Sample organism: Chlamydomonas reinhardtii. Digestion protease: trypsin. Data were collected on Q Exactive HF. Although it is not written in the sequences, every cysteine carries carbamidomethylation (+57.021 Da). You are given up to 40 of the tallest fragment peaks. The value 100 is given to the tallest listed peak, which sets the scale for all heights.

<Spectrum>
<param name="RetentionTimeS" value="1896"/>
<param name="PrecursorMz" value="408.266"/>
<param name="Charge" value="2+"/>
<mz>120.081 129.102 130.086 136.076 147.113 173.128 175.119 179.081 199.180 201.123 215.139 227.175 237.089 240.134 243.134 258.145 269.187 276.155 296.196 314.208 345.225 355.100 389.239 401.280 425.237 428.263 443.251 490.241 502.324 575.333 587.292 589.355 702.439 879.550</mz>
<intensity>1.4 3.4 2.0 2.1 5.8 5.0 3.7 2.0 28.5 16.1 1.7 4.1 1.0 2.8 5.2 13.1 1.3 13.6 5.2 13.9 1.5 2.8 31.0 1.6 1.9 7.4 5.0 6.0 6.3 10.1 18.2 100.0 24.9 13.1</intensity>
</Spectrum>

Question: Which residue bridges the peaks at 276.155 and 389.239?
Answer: That is a gap of 113.084, so it matches leucine or isoleucine (L/I) (residue mass 113.084).

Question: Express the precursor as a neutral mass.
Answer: Multiplying (m/z − 1.00728) by 2 gives a neutral mass of 814.517 Da.

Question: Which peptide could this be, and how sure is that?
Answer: LISILEK
Chance of being right: 90%
Alternative assignments: IISLLEK (10%)

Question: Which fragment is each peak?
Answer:
y1	147.113
y2	276.155
y3	389.239
y4	502.324
y5	589.355
y6	702.439
b2	227.175
b3	314.208
y1-H2O	129.102
y1-NH3	130.086
y2-H2O	258.145
b3-H2O	296.196
a2	199.180
internal IS-CO	173.128
internal IS	201.123
internal LE-CO	215.139
internal LE	243.134
internal SILE	443.251